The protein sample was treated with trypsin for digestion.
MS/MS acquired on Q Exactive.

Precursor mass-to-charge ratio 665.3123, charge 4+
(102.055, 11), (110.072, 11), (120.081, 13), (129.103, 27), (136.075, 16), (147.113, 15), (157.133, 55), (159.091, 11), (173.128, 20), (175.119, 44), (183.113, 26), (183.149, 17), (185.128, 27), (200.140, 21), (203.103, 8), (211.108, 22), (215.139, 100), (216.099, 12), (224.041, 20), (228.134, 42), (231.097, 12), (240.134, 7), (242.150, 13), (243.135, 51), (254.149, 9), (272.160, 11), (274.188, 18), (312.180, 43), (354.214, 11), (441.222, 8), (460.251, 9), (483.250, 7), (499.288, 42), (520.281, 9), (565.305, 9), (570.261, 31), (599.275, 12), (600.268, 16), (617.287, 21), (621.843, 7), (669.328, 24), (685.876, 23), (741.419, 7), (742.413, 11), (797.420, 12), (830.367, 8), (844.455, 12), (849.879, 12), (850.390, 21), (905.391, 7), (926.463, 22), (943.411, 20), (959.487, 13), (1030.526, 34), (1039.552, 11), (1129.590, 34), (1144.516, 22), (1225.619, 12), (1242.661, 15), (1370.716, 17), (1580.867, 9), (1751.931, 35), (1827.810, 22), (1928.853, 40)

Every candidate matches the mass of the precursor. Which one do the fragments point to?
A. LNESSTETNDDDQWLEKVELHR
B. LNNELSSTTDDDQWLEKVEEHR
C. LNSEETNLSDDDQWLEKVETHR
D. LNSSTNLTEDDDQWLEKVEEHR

It's D: LNSSTNLTEDDDQWLEKVEEHR.

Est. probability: 99%
Peaks accounted for:
- immonium E, 102.06
- immonium H, 110.07
- immonium W, 159.09
- y1, 175.12
- a2, 200.14
- b2-NH3, 211.11
- b2, 228.13
- y2, 312.18
- y3, 441.22
- y8²⁺, 520.28
- y4, 570.26
- b6-H2O, 599.28
- b6-NH3, 600.27
- b6, 617.29
- y5, 669.33
- y6, 797.42
- y13²⁺, 849.88
- y14-H2O²⁺, 905.39
- y7, 926.46
- y8, 1039.55
- y9, 1225.62
- y14, 1827.81
- y15, 1928.85